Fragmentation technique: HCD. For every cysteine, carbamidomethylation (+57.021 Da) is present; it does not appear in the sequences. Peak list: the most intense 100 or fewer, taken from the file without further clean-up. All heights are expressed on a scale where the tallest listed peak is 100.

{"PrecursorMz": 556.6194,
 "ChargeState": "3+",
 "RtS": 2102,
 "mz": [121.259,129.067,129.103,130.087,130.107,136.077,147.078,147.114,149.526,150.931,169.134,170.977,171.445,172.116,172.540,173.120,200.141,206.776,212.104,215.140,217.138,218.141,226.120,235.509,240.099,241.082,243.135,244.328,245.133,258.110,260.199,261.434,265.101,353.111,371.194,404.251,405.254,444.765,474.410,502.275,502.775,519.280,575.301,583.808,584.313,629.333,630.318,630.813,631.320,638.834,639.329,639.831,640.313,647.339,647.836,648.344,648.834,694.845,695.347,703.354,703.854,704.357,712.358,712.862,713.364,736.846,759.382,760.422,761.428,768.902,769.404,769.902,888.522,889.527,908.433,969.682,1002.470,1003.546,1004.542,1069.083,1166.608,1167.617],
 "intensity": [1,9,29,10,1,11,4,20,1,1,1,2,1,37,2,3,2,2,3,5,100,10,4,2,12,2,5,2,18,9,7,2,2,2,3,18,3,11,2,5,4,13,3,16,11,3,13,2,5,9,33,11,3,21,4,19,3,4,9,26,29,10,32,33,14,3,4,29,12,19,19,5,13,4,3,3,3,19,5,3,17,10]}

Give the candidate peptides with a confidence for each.
MLEQYDKLQDGSIK (99%)

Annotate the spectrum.
147.11 -> y1, 260.20 -> y2, 404.25 -> y4, 519.28 -> y5, 647.34 -> y6, 760.42 -> y7, 888.52 -> y8, 444.77 -> y8^2, 1003.55 -> y9, 502.28 -> y9^2, 1166.61 -> y10, 583.81 -> y10^2, 712.36 -> y12^2, 768.90 -> y13^2, 245.13 -> b2, 908.43 -> b7, 129.10 -> y1-H2O, 130.09 -> y1-NH3, 629.33 -> y6-H2O, 630.32 -> y6-NH3, 575.30 -> y10-NH3^2, 638.83 -> y11-H2O^2, 639.33 -> y11-NH3^2, 703.35 -> y12-H2O^2, 703.85 -> y12-NH3^2, 217.14 -> a2, 215.14 -> internal LE-CO, 240.10 -> internal EQ-H2O, 243.14 -> internal LE, 258.11 -> internal EQ, 371.19 -> internal LEQ, 136.08 -> immonium Y, 130.11 -> y1-H2O M+1, 218.14 -> a2 M+1, 405.25 -> y4 M+1, 502.78 -> y9^2 M+1, 584.31 -> y10^2 M+1, 631.32 -> y6-NH3 M+1, 639.83 -> y11-NH3^2 M+1, 704.36 -> y12-NH3^2 M+1, 712.86 -> y12^2 M+1, 713.36 -> y12^2 M+2, 761.43 -> y7 M+1, 769.40 -> y13^2 M+1, 769.90 -> y13^2 M+2, 889.53 -> y8 M+1, 1004.54 -> y9 M+1, 1167.62 -> y10 M+1

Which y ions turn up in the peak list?
y1, y2, y4, y5, y6, y7, y8, y9, y10, y12 and y13.

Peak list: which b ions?
b2 and b7.

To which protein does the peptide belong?
Protein-L-isoaspartate(D-aspartate) O-methyltransferase (PCMT1, P22061), residues 191 to 204.